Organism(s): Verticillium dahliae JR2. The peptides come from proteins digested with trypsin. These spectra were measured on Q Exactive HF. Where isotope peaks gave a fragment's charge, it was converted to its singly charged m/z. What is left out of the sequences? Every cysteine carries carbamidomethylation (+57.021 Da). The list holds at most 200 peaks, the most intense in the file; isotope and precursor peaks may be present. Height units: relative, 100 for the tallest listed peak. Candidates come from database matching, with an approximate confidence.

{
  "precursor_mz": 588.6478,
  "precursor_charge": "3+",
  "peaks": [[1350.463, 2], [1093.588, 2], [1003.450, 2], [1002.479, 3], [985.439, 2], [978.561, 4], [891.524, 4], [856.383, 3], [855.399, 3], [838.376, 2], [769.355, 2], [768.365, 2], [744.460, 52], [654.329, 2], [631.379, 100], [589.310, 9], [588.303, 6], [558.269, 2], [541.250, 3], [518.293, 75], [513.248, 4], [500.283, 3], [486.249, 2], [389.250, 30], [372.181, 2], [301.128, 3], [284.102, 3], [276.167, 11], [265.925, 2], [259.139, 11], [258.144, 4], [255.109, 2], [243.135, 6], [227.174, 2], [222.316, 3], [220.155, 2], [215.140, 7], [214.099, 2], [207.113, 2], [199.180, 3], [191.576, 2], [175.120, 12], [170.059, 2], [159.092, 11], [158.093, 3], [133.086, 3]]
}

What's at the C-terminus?
Arginine, symbol R.

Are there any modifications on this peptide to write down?
No modifications to list.

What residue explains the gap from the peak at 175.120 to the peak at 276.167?
It works out to 101.047, which fits threonine (T) (residue mass 101.048).

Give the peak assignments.
631.379  y5
518.293  y4
744.460  y6
389.250  y3
175.120  y1
159.092  imm W
259.139  y2-NH3
276.167  y2
215.140  IT internal
243.135  IE internal
891.524  y7
978.561  y8
258.144  TGV internal
301.128  b2
500.283  y4-H2O
158.093  y1-NH3
284.102  b2-NH3
855.399  b8-H2O
199.180  LI-CO internal
856.383  b8-NH3
654.329  b6-NH3
769.355  b7-NH3
1003.450  b9-NH3
1093.588  y9
227.174  LI internal
768.365  b7-H2O
558.269  b5

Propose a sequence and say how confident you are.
{"WNTGVLDSFLIEITR": 0.99}

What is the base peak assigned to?
The peak at m/z 631.379 is the ion y5, which here means the last 5 residues (IEITR), charge 1+.